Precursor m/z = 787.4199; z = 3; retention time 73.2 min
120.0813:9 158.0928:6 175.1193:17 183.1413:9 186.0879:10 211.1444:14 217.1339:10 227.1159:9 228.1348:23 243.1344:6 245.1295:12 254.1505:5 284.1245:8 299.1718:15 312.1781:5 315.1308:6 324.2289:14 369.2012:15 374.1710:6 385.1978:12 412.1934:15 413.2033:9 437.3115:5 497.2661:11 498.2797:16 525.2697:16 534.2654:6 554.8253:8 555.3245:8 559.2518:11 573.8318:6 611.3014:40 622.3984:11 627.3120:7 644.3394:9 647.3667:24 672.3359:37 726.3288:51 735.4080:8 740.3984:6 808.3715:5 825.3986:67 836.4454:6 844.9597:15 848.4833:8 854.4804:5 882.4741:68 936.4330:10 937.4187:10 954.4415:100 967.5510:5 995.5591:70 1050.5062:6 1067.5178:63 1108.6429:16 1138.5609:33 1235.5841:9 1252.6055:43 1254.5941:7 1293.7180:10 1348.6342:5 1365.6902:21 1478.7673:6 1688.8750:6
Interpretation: FPEGQLPLILNALEVDNQGHR
Match confidence: moderate, 80%
Competing matches: PFEGQLPLILNALEVDNQGHR [very weak, 20%]
These differ by one swap of neighbours.
Fragment ions, assuming the first: 120.0813 is imm. F, 158.0928 is y1-NH3+, 175.1193 is y1+, 186.0879 is internal GQ, 211.1444 is internal LP, 217.1339 is a2+, 227.1159 is b2-H2O+, 228.1348 is internal LN, 243.1344 is internal LE, 245.1295 is b2+, 284.1245 is internal PEG, 299.1718 is internal GQL, 312.1781 is y2+, 315.1308 is internal EGQ, 324.2289 is internal LPL, 369.2012 is y3+, 374.1710 is b3+, 413.2033 is y7++, 437.3115 is internal LPLI, 525.2697 is internal PEGQL, 534.2654 is y9++, 559.2518 is b5+, 611.3014 is y5+, 644.3394 is a6+, 672.3359 is b6+, 726.3288 is y6+, 808.3715 is y7-NH3+, 825.3986 is y7+, 836.4454 is y15-NH3++, 844.9597 is y15++, 854.4804 is a8+, 882.4741 is b8+, 936.4330 is y8-H2O+, 937.4187 is y8-NH3+, 954.4415 is y8+, 995.5591 is b9+, 1050.5062 is y9-NH3+, 1067.5178 is y9+, 1108.6429 is b10+, 1138.5609 is y10+, 1235.5841 is y11-NH3+, 1252.6055 is y11+, 1293.7180 is b12+, 1365.6902 is y12+, 1478.7673 is y13+

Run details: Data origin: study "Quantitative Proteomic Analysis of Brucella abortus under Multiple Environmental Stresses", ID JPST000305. The biological source of the sample is Brucella abortus. Experimental condition: strain: 104-M; material: cells. The proteins were cleaved with trypsin. Instrument | Q Exactive.